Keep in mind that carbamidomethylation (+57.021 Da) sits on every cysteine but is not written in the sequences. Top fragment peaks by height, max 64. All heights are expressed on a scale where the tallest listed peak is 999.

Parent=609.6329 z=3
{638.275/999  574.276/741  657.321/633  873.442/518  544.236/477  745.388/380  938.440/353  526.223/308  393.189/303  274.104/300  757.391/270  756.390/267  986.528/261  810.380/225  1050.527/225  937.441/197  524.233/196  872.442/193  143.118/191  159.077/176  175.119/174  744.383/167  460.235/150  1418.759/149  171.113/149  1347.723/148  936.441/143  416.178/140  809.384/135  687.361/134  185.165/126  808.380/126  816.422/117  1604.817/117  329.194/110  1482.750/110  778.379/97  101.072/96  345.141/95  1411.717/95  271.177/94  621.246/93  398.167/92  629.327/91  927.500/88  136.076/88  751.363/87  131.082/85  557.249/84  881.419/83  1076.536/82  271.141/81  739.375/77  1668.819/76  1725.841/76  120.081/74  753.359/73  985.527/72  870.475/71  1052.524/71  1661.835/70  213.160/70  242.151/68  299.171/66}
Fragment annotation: no ion series assigned
Candidate: not identified
Precursor neutral mass: 1825.877 Da

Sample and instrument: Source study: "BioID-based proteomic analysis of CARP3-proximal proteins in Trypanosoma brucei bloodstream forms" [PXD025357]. In terms of species, the sample is from Trypanosoma brucei. Sample conditions: material: cells; time: bloodstream form. The proteins were cleaved with trypsin. MS used: Q Exactive. Fragments with a clear isotope pattern were recalculated as singly charged ions.